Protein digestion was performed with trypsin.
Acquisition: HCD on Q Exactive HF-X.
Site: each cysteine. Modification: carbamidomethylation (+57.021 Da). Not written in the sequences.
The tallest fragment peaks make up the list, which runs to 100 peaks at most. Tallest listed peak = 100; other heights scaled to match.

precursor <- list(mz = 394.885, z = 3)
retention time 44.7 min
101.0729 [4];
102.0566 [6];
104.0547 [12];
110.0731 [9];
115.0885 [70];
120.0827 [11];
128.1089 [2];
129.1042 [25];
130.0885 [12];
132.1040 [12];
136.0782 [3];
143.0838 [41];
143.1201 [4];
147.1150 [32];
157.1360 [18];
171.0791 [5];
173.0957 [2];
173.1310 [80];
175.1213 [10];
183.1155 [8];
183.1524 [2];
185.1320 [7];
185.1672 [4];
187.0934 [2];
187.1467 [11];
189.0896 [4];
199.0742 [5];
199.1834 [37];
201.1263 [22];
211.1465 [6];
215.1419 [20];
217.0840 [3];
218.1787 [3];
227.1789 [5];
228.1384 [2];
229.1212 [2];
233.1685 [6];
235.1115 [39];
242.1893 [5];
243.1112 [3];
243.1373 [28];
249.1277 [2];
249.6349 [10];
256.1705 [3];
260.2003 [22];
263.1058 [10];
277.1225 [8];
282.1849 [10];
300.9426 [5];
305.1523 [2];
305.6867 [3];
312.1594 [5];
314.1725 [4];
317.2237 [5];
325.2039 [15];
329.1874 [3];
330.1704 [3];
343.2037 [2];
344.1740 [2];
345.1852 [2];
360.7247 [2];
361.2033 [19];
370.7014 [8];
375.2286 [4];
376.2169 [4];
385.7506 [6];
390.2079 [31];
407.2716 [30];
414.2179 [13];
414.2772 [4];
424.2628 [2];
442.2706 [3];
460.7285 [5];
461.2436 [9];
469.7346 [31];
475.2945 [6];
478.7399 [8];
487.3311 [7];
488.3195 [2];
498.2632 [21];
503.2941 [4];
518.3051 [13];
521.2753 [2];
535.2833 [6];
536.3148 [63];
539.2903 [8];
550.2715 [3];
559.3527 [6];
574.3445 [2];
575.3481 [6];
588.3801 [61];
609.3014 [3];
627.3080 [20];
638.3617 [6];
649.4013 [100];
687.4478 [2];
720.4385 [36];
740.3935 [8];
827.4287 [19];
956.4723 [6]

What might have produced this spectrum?
LIESLEHWR (prob. 0.99)

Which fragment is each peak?
199.18 = a2, 469.73 = y7-18^2, 498.26 = y3, 627.31 = y4, 827.43 = y6, 361.20 = y2, 414.22 = y6^2, 175.12 = y1, 249.63 = y3^2, 110.07 = imm H, 740.39 = y5, 370.70 = y5^2, 478.74 = y7^2, 102.06 = imm E, 535.28 = y8^2, 956.47 = y7, 227.18 = b2, 609.30 = y4-18, 305.15 = y4-18^2, 344.17 = y2-17

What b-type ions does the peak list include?
b2.

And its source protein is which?
ABC transporter ATP-binding protein (CNY62_06685, A0A291BY22, Brochothrix thermosphacta), residues 422 to 430; number of other genes with the same peptide: 1.